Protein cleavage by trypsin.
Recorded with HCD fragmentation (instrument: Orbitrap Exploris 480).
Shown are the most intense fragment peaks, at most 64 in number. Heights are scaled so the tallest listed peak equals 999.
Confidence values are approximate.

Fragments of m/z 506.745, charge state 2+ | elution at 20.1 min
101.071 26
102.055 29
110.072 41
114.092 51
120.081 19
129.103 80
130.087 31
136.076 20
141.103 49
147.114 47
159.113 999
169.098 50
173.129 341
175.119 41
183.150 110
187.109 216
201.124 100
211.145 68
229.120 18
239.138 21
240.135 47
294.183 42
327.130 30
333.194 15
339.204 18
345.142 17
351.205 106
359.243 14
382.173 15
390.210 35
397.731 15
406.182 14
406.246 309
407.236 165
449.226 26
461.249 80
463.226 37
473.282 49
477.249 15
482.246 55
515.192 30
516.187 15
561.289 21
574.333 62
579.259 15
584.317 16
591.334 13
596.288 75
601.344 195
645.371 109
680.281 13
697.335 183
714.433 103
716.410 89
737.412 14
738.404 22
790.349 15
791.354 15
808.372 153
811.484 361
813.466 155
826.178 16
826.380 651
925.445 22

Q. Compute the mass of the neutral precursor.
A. First m/z − 1.00728, then × 2: 1011.475 Da.

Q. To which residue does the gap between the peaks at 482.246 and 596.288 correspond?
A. A difference of 114.042 is observed; it matches asparagine (N), residue mass 114.043.

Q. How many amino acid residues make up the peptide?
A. It has 9 residues.

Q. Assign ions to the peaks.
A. y1 +K (147.114); y2 +F (294.183); y3 +G (351.205); y4 +M (482.246); y5 +N (596.288); y6 +T (697.335); y7 +E (826.380); y8 +V (925.445); y8++ (463.226); b2 +SV (187.109); y1-H2O (129.103); y1-NH3 (130.087); y3-H2O (333.194); y5-NH3 (579.259); y7-H2O (808.372); b2-H2O (169.098); a2 (159.113); internal-VE-CO (201.124); internal-VE (229.120); internal-ETN-H2O (327.130); internal-ETN (345.142); imm. E (102.055); imm. F (120.081)

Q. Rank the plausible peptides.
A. SVETNMGFK - confident, 99%